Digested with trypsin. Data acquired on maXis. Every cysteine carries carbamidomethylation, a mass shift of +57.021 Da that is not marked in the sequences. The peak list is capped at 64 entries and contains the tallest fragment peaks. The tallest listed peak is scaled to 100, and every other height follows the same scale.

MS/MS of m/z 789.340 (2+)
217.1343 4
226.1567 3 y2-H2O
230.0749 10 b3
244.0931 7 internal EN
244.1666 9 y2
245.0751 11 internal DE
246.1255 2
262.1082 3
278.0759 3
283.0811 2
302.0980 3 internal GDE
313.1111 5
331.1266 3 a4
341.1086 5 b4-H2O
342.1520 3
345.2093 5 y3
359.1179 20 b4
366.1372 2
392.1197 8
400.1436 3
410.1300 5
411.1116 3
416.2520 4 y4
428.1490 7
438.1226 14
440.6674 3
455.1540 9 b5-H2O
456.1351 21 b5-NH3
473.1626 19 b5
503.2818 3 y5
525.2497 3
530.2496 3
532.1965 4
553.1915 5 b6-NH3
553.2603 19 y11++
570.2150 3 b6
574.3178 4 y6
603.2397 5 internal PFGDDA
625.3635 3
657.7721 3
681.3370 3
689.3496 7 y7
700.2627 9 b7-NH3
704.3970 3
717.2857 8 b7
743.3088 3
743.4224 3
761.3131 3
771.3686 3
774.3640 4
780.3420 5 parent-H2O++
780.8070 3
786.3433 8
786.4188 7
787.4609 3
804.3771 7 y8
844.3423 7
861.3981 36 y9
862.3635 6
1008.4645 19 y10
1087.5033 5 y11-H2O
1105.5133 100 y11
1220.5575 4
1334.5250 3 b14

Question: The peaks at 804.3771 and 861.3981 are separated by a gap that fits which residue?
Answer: Observed difference: 57.0210. Matching residue: glycine (G). Residue mass: 57.0215.

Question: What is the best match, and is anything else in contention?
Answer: {"GGDENPFGDDASATPK": 0.99}

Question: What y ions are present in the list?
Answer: y2, y3, y4, y5, y6, y7, y8, y9, y10 and y11.

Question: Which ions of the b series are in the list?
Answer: b3, b4, b5, b6, b7 and b14.

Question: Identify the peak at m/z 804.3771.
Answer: The annotation at m/z 804.3771 is y8, which stands for the last 8 residues (DDASATPK), charge 1+.

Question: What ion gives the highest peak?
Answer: m/z 1105.5133: y11, the last 11 residues (PFGDDASATPK), charge 1+.